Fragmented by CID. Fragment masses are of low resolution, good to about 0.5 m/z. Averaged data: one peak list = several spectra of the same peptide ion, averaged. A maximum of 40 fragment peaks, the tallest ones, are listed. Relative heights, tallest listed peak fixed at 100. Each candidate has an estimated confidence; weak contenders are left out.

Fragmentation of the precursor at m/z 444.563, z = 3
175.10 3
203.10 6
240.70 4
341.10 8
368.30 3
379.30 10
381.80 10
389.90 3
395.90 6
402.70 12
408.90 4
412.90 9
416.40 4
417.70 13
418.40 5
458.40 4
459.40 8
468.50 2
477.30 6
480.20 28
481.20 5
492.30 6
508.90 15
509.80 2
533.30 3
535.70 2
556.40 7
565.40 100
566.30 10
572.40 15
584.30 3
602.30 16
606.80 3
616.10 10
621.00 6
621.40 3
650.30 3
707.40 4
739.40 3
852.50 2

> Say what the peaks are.
203.10 → b2
240.70 → y4++
379.30 → y3
389.90 → y8++
417.70 → b9-H2O++
458.40 → y9++
477.30 → b10++
480.20 → y4
481.20 → y4 13C
508.90 → y10++
565.40 → y11++
616.10 → y12++
650.30 → y6
707.40 → y7
739.40 → b8
852.50 → b9

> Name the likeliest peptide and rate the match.
1. TTLTHAGGITGM[+15.9949]R | very strong, 99%

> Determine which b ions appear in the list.
b2, b8, b9 and b10.

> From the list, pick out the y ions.
y3, y4, y6, y7, y8, y9, y10, y11 and y12.